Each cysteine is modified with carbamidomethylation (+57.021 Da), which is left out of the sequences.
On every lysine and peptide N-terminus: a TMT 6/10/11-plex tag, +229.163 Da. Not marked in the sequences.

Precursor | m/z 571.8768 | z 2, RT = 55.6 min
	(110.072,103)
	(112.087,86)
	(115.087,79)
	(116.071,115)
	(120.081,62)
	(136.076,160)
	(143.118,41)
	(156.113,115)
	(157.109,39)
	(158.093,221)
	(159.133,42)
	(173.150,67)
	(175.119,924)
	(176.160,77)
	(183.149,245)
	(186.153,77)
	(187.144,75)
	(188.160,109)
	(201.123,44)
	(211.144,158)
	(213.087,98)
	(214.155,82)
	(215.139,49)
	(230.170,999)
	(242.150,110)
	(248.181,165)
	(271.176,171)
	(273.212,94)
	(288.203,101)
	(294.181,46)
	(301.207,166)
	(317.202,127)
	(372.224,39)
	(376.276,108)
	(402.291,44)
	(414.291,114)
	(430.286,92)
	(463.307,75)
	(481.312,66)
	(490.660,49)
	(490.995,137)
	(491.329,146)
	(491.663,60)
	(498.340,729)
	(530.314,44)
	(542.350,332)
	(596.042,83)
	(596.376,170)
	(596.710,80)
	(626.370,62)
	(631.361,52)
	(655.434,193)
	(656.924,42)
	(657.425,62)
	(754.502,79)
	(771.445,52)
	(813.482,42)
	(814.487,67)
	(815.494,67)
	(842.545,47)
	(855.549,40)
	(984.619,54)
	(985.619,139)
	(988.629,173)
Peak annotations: {"230.17": "whole tag", "175.12": "y1", "542.35": "b3", "158.09": "y1-17", "655.43": "b4", "271.18": "y2-17", "301.21": "b1", "414.29": "b2", "288.20": "y2", "273.21": "a1", "112.09": "immonium R-17", "754.50": "b5", "842.55": "y7", "855.55": "b6", "157.11": "y1-18", "372.22": "y3-17"}
Candidate: ALQIVTLR
Probability: 99%
Lower-ranked matches: none
Formula: C49[13C]4H96N13[15N]O13 | Calculated monoisotopic mass: 1141.7386 Da | Mass error: +0.4 ppm | Cleavages seen: 7 of 7 | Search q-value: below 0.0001 | Precursor neutral mass: 1141.739 Da | Order not shown by the fragments: none

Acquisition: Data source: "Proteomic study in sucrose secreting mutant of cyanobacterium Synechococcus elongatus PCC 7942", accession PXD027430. Sample organism: Synechococcus elongatus PCC 7942 = FACHB-805. Sample details: strain: PCC 7942. Protease used: trypsin. The data come from Q Exactive HF.